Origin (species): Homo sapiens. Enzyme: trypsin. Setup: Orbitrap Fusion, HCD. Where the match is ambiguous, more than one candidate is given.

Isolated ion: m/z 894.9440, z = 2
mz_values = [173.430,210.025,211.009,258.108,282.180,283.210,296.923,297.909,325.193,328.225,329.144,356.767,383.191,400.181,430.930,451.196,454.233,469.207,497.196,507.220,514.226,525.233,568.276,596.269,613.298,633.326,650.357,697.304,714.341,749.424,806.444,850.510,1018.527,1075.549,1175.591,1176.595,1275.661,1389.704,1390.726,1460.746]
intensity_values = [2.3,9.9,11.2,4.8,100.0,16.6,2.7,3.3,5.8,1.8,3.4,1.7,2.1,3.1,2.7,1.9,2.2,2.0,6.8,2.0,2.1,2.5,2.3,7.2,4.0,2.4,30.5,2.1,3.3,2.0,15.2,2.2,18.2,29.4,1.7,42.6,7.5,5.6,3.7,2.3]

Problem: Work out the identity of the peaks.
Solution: 258.108 b3 | 325.193 y3 | 329.144 b4 | 383.191 int PVEG | 400.181 b5 | 454.233 y4 | 497.196 b6-NH3 | 514.226 b6 | 596.269 b7-NH3 | 613.298 b7 | 633.326 y6-NH3 | 650.357 y6 | 714.341 b8 | 749.424 y7 | 806.444 y8 | 1018.527 y10 | 1075.549 y11 | 1176.595 y12 | 1275.661 y13 | 1389.704 y14 | 1460.746 y15

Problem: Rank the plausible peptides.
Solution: GAEAANVTGPDGVPVEGSR(+6)
Assignment confidence: confident, 99%

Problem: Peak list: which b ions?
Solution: b3, b4, b5, b6, b7 and b8.

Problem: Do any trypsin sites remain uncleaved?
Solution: No.

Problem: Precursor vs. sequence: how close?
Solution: Error -0.6 ppm vs. calculated m/z 894.9445.